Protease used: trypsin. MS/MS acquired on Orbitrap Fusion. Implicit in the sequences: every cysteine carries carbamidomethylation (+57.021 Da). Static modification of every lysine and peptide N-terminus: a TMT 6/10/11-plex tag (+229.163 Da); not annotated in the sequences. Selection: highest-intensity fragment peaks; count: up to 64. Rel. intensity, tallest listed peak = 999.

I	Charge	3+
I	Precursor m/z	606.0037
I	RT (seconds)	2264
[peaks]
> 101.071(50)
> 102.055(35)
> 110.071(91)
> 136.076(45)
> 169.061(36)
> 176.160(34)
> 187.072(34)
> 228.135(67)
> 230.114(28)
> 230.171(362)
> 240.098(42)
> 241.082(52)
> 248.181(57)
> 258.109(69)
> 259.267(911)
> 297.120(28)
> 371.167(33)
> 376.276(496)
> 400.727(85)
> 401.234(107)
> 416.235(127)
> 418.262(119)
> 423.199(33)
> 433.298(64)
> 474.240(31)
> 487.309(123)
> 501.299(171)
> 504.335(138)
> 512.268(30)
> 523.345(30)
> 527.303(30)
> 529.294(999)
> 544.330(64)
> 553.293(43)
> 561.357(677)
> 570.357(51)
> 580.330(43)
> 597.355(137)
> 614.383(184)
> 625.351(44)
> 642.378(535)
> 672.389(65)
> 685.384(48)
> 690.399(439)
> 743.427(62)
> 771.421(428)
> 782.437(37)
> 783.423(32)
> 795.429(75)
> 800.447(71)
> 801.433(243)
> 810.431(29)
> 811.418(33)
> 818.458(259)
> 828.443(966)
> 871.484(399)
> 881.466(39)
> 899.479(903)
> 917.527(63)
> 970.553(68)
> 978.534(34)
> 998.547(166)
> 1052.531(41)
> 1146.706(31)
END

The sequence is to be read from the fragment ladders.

The neutral mass of the precursor (m/z 606.0037, 3+) is 1814.989 Da.

y ladder, read from the C-terminal end, beginning with water plus a proton (19.018):
y1 376.276: +357.258 = K(+229.16)
y2 504.335: +128.059 = Q
y3 561.357: +57.022 = G
y4 690.399: +129.042 = E
y5 818.458: +128.059 = Q
y6 917.527: +99.069 = V
End of the y ladder to MH+: 898.47 = a gap, not read here

Reading the b ions from the N-terminus, with a proton (1.007) as the start:
b2 401.234: +400.227 = a gap (could be G + N, after taking off the terminal +229.16, in either order)
b3 529.294: +128.060 = Q
b4 642.378: +113.084 = L/I
b5 771.421: +129.043 = E
b6 828.443: +57.022 = G
b7 899.479: +71.036 = A
b8 998.547: +99.068 = V

Reading, N- to C-terminus: {400.227}QLEGAVQEGQK (unresolved stretches are given as masses). L stands for leucine or isoleucine, which have the same mass.

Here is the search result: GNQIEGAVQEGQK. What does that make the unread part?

The gap of 400.227 is [+229.1629]-GN, calculated 400.227.
Whole peptide: calculated 1814.989 Da, measured 1814.989.

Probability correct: 0.99
Matched peaks: [(101.07, "immonium Q"), (102.06, "immonium E"), (169.06, "EG-18 internal"), (187.07, "EG internal"), (228.14, "VQ internal"), (230.11, "QE-28 internal"), (230.17, "whole tag"), (240.10, "QE-18 internal"), (258.11, "QE internal"), (376.28, "y1"), (400.73, "y5-18^2+"), (401.23, "b2"), (487.31, "y2-17"), (501.30, "a3"), (504.34, "y2"), (512.27, "b3-17"), (529.29, "b3"), (544.33, "y3-17"), (561.36, "y3"), (614.38, "a4"), (625.35, "b4-17"), (642.38, "b4"), (672.39, "y4-18"), (690.40, "y4"), (743.43, "a5"), (771.42, "b5"), (800.45, "y5-18"), (801.43, "y5-17"), (810.43, "b6-18"), (811.42, "b6-17"), (818.46, "y5"), (828.44, "b6"), (871.48, "a7"), (881.47, "b7-18"), (899.48, "b7"), (917.53, "y6"), (970.55, "y7-18"), (998.55, "b8")]